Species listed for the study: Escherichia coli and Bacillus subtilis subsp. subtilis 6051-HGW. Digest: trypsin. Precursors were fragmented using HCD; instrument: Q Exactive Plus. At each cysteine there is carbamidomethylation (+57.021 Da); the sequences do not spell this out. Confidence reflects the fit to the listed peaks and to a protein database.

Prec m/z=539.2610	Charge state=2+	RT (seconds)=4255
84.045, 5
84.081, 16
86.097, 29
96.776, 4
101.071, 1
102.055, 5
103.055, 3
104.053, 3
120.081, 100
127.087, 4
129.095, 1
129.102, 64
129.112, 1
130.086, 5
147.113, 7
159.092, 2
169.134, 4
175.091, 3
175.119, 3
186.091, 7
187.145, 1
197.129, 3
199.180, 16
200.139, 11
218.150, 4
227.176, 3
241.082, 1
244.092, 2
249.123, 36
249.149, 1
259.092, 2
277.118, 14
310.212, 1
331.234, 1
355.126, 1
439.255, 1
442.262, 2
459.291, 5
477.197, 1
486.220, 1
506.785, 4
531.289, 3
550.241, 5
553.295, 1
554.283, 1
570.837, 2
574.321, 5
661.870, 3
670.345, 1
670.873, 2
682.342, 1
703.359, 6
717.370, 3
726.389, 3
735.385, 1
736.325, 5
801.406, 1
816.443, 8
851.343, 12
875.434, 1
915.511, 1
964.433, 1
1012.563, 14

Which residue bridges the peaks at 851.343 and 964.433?
That is a gap of 113.090, so it matches leucine or isoleucine (L/I) (residue mass 113.084).

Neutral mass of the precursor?
Using (m/z − 1.00728) × 2, the mass is 1076.507 Da.

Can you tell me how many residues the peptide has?
8 residues in total.

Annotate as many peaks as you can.
ion	m/z
y_1	175.12
y_4	550.24
y_5	736.33
y_6	851.34
y_7	964.43
b_2	227.18
a_2	199.18
imm(Q-NH3)	84.05
imm(L/I)	86.10
imm(Q)	101.07
imm(R)	129.11
imm(W)	159.09

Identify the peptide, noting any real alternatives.
* LIDWCQSR	99%
Probably mixed in: FEEAKPVLEDQLAK [z=3] - y_1 147.11, y_2 218.15, b_2 277.12, y_3 331.23, y_4 459.29, b_4 477.20, y_5 574.32, y_6 703.36, y_7 816.44, y_8 915.51, y_9 1012.56